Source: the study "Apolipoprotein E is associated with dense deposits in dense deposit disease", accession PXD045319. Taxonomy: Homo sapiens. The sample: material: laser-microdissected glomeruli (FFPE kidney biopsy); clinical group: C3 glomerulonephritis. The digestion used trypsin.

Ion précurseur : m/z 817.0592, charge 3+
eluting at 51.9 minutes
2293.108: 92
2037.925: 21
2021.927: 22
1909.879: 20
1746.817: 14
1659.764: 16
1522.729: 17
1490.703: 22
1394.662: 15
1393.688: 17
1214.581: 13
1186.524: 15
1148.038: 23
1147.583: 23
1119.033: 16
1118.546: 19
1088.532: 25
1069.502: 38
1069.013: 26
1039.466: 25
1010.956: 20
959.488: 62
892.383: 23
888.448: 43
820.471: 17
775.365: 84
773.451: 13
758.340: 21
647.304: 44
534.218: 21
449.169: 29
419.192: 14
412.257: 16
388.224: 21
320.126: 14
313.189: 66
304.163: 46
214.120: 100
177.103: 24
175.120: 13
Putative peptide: (cam)-VGVVQYSHEGTFEAIQLDDER
P(correct): 0.80
Not ruled out: -
Neutral mass: 2448.156 Da
Peak identities:
214.120	b2
2293.108	y20
775.365	y6
313.189	b3
959.488	y8
304.163	y2
647.304	y5
888.448	y7
1069.013	y18++
1088.532	y9
1490.703	b13
534.218	y4
2037.925	y17
758.340	y6-NH3
1909.879	y16
1010.956	y17-NH3++
1118.546	y19++
1393.688	y12
1522.729	y13
1659.764	y14
412.257	b4
1746.817	y15
419.192	y3
1214.581	b11
175.120	y1